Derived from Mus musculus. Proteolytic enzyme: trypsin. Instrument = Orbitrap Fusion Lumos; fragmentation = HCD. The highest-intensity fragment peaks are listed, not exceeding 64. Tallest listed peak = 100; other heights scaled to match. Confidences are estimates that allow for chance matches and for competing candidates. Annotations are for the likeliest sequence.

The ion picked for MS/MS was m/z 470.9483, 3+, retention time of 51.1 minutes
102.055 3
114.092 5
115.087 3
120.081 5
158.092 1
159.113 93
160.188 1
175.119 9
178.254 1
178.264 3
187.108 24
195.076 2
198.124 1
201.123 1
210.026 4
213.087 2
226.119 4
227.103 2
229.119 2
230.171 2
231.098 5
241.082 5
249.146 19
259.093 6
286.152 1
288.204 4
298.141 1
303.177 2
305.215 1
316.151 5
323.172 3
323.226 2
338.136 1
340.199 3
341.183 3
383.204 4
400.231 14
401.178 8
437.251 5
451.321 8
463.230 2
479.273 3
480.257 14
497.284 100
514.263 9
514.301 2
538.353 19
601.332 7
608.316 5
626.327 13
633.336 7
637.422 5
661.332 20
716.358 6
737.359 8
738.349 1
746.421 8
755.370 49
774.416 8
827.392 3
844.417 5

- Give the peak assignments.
  102.055 → imm(E)
120.081 → imm(F)
286.152 → b2
305.215 → whole tag
401.178 → b3
437.251 → b7^2
451.321 → y1
514.263 → b4
538.353 → y2
633.336 → a5
637.422 → y3
661.332 → b5
746.421 → a6
774.416 → b6

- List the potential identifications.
  REDLFIVSK[TMTpro]
Confidence: 99%
Also possible: -

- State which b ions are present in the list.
  b2, b3, b4, b5, b6 and b7.

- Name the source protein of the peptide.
  Aldo-keto reductase family 1 member B7 (Akr1b7, P21300), residues 70 to 78 (not unique: other genes encoding it, 2).

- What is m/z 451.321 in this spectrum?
  The peak at m/z 451.321 is the ion y1, which here means the last residue (K), charge 1+.

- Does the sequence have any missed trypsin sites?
  1, after R1.